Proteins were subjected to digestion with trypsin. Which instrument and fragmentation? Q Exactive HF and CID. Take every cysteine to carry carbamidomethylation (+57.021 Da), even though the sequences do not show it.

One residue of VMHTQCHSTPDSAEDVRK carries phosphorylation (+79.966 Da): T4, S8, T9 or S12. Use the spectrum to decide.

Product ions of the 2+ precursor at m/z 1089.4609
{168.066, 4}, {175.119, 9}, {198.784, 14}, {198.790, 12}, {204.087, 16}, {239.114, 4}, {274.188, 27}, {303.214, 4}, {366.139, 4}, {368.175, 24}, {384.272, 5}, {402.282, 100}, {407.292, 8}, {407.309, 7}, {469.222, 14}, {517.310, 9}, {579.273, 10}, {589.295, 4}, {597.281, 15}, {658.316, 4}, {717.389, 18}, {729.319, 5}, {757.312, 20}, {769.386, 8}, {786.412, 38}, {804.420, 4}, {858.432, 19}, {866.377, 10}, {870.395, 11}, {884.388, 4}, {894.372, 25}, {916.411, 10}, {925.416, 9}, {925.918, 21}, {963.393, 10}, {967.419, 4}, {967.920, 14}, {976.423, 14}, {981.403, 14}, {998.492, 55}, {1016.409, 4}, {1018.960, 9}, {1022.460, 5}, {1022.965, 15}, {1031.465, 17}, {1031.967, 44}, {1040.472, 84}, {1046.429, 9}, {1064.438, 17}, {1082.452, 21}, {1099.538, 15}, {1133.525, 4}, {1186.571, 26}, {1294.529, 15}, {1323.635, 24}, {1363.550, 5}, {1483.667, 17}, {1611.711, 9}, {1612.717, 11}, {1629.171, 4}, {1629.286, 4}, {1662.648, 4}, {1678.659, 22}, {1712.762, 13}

Agreement with y7 at 884.388, b9 at 1082.452 and b11 at 1294.529 is found for S12 but not for T9. b8 at 981.403, b9 at 1082.452 and b11 at 1294.529: consistent with S12, not with S8. The observation of b6 at 757.312, b7 at 894.372 and b9 at 1082.452 is consistent with S12 and inconsistent with T4. The site is S12, that is, VMHTQCHSTPDS(+79.97)AEDVRK.

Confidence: 99%
Identified fragments: y2 at 303.214; y3 at 402.282; y4 at 517.310; y6 at 717.389; y7 at 884.388; b3 at 368.175; b4 at 469.222; b5 at 597.281; b6 at 757.312; b7 at 894.372; b8 at 981.403; b9 at 1082.452; b11 at 1294.529; b17(2+) at 1016.409; y3-H2O at 384.272; y7-H3PO4 at 786.412; y7-H2O at 866.377; y9-H3PO4 at 998.492; y10-H3PO4 at 1099.538; y11-H3PO4 at 1186.571; y12-H3PO4 at 1323.635; y13-H3PO4 at 1483.667; y14-H3PO4 at 1611.711; y15-H3PO4 at 1712.762; y16-H3PO4(2+) at 925.416; b5-H2O at 579.273; b8-H2O at 963.393; b9-H2O at 1064.438; b12-H3PO4 at 1363.550; b15-H3PO4 at 1678.659; b17-H3PO4(2+) at 967.419; a6 at 729.319; precursor-H3PO4(2+) at 1040.472; HT internal at 239.114; y14-H3PO4 iso1 at 1612.717